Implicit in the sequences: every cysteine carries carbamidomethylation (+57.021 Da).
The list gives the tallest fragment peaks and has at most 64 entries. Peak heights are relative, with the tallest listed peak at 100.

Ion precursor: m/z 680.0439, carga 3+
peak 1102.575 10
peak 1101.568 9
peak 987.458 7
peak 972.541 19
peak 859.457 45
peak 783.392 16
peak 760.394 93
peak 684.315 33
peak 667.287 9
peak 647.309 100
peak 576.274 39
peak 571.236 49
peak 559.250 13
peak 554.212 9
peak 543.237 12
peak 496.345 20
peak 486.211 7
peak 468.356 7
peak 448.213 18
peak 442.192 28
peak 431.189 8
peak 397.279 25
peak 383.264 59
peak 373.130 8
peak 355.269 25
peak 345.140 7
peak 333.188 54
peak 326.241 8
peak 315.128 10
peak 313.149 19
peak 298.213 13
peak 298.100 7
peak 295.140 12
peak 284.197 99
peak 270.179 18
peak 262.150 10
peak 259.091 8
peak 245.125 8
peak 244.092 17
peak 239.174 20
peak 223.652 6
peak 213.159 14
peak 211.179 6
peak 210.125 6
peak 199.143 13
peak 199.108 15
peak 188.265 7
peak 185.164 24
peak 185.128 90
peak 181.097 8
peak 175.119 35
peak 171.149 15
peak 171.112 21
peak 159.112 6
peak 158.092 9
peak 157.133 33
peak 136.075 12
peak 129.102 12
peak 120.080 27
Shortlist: {"LAVVIPTNEELVIAQDASR": "almost certain"}
Modified residues: none
Formula: C89H152N24O30
Calculated monoisotopic mass: 2037.1106 Da
Order taken from the database: L1-A2, P6-E9
Fragment matches: 175.12 y1, 262.15 y2, 333.19 y3, 448.21 y4, 576.27 y5, 647.31 y6, 760.39 y7, 859.46 y8, 972.54 y9, 1101.57 y10, 185.13 b2, 284.20 b3, 383.26 b4, 496.35 b5, 158.09 y1-NH3, 245.13 y2-NH3, 431.19 y4-NH3, 559.25 y5-NH3, 157.13 a2, 355.27 a4, 468.36 a5, 171.11 int(AV), 171.15 int(VV-CO), 181.10 int(PT-H2O), 185.16 int(VI-CO), 199.11 int(PT), 199.14 int(VV), 213.16 int(VI), 244.09 int(NE), 259.09 int(EE), 270.18 int(AVV), 295.14 int(PTN-H2O), 313.15 int(PTN), 315.13 int(AQD), 326.24 int(LVI), 345.14 int(TNE), 397.28 int(LVIA), 442.19 int(PTNE), 571.24 int(PTNEE), 684.32 int(PTNEEL), 1102.58 y10 isotope

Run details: The study's record names Candida albicans and Proteus mirabilis HI4320. Sample details: strain: HI4320; medium: KBM cell culture medium; treatment: none (unconditioned medium); time: 5 h. The enzyme used for digestion was trypsin. Note that the instrument was Q Exactive HF.